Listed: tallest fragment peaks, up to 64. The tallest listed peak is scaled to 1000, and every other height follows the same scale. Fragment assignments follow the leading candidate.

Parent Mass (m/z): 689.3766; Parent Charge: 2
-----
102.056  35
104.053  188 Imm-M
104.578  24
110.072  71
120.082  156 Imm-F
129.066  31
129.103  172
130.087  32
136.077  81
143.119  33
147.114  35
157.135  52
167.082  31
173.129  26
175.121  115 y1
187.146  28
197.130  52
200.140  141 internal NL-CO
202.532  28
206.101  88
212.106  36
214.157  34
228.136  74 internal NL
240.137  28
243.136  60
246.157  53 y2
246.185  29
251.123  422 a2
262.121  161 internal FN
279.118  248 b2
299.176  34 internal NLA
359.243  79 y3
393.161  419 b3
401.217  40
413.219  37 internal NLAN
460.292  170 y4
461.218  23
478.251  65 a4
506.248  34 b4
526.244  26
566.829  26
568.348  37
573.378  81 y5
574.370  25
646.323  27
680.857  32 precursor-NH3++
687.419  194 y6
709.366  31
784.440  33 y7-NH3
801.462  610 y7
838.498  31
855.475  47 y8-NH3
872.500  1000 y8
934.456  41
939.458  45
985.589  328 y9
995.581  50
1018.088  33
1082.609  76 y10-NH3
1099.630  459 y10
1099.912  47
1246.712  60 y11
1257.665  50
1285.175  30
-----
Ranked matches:
  MFNLANNLTLAR	very high, 99%
Modifications: none | Elemental formula: C60H100N18O17S | Explained intensity: 77% | Bond coverage: 11 of 11 | Neutral mass: 1376.739 Da | Residues the ladder does not order: none

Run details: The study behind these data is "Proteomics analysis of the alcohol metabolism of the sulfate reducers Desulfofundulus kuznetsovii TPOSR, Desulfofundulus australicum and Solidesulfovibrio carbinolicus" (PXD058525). Sample details: material: cells; genotype: wild type; treatment: electron donor: methanol; dose: 20 mM; medium: sulfate basal medium with cobalt and vitamin B12; time: mid-exponential phase. Proteins were subjected to digestion with trypsin. The fragmentation method was HCD, and the measurements were made on Orbitrap Exploris 480.